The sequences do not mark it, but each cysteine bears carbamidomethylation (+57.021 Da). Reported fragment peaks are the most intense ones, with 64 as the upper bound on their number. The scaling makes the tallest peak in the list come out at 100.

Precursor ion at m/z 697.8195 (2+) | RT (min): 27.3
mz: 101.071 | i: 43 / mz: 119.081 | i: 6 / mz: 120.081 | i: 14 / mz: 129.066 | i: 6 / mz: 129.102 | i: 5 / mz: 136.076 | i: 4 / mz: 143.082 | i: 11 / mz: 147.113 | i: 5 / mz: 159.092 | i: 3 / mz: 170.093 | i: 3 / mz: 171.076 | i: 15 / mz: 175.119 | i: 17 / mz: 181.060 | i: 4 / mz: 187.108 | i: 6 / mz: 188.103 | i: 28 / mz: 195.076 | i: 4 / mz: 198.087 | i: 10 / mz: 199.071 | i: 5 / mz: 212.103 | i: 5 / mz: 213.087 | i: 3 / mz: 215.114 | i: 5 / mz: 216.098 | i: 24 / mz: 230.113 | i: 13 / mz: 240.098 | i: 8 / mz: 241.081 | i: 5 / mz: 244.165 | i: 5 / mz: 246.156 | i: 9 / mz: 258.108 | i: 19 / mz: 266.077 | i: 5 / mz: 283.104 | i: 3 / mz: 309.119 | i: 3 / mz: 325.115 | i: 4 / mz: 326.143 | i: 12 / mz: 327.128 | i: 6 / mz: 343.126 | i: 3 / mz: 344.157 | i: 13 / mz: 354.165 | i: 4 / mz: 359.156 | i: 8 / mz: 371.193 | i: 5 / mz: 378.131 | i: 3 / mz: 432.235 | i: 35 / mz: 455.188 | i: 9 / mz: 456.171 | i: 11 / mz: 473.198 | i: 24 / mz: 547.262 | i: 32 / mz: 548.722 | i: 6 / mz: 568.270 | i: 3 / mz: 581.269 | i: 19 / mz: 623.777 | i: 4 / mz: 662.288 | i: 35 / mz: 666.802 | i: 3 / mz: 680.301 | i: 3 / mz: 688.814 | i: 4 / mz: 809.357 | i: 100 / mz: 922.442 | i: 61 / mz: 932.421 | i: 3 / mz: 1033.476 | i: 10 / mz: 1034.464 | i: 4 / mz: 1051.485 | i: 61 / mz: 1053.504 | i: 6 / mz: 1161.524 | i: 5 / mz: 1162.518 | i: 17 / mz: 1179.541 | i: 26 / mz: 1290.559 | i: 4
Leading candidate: NTQEIFDDWAR (prob. 99%)
PTMs: none
Formula: C61H87N17O21
Monoisotopic mass: 1393.6262 Da
Bonds covered: 9 of 10
Source protein: Cytoplasmic dynein 1 heavy chain 1 (DYNC1H1, Q14204)
Residues: 694-704
Taxon: Homo sapiens
Precursor neutral mass: 1393.624 Da
Labelled peaks:
mz: 101.071 | i: 43 | ann: Imm-Q / mz: 119.081 | i: 6 | ann: ? / mz: 120.081 | i: 14 | ann: Imm-F / mz: 129.066 | i: 6 | ann: ? / mz: 129.102 | i: 5 | ann: ? / mz: 136.076 | i: 4 | ann: ? / mz: 143.082 | i: 11 | ann: ? / mz: 147.113 | i: 5 | ann: ? / mz: 159.092 | i: 3 | ann: Imm-W / mz: 170.093 | i: 3 | ann: ? / mz: 171.076 | i: 15 | ann: ? / mz: 175.119 | i: 17 | ann: y1 / mz: 181.060 | i: 4 | ann: ? / mz: 187.108 | i: 6 | ann: ? / mz: 188.103 | i: 28 | ann: a2 / mz: 195.076 | i: 4 | ann: ? / mz: 198.087 | i: 10 | ann: b2-H2O / mz: 199.071 | i: 5 | ann: b2-NH3 / mz: 212.103 | i: 5 | ann: TQ-H2O internal / mz: 213.087 | i: 3 | ann: ? / mz: 215.114 | i: 5 | ann: ? / mz: 216.098 | i: 24 | ann: b2 / mz: 230.113 | i: 13 | ann: TQ internal / mz: 240.098 | i: 8 | ann: QE-H2O internal / mz: 241.081 | i: 5 | ann: ? / mz: 244.165 | i: 5 | ann: ? / mz: 246.156 | i: 9 | ann: y2 / mz: 258.108 | i: 19 | ann: QE internal / mz: 266.077 | i: 5 | ann: ? / mz: 283.104 | i: 3 | ann: ? / mz: 309.119 | i: 3 | ann: ? / mz: 325.115 | i: 4 | ann: ? / mz: 326.143 | i: 12 | ann: b3-H2O / mz: 327.128 | i: 6 | ann: b3-NH3 / mz: 343.126 | i: 3 | ann: ? / mz: 344.157 | i: 13 | ann: b3 / mz: 354.165 | i: 4 | ann: ? / mz: 359.156 | i: 8 | ann: TQE internal / mz: 371.193 | i: 5 | ann: QEI internal / mz: 378.131 | i: 3 | ann: FDD internal / mz: 432.235 | i: 35 | ann: y3 / mz: 455.188 | i: 9 | ann: b4-H2O / mz: 456.171 | i: 11 | ann: b4-NH3 / mz: 473.198 | i: 24 | ann: b4 / mz: 547.262 | i: 32 | ann: y4 / mz: 548.722 | i: 6 | ann: ? / mz: 568.270 | i: 3 | ann: b5-H2O / mz: 581.269 | i: 19 | ann: y9-H2O++ / mz: 623.777 | i: 4 | ann: ? / mz: 662.288 | i: 35 | ann: y5 / mz: 666.802 | i: 3 | ann: ? / mz: 680.301 | i: 3 | ann: ? / mz: 688.814 | i: 4 | ann: precursor-H2O++ / mz: 809.357 | i: 100 | ann: y6 / mz: 922.442 | i: 61 | ann: y7 / mz: 932.421 | i: 3 | ann: ? / mz: 1033.476 | i: 10 | ann: y8-H2O / mz: 1034.464 | i: 4 | ann: y8-NH3 / mz: 1051.485 | i: 61 | ann: y8 / mz: 1053.504 | i: 6 | ann: ? / mz: 1161.524 | i: 5 | ann: y9-H2O / mz: 1162.518 | i: 17 | ann: y9-NH3 / mz: 1179.541 | i: 26 | ann: y9 / mz: 1290.559 | i: 4 | ann: ?

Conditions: Organism(s): Homo sapiens. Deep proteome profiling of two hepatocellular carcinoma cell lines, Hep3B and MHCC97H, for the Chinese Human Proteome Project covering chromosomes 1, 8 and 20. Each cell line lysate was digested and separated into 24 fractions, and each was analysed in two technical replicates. Sample conditions: run type: fraction series; strain: Hep3B; material: cells; health: hepatocellular carcinoma; method: Q Exactive, data-dependent LC-MS/MS; fraction: fraction 24. Precursor fragmentation: HCD.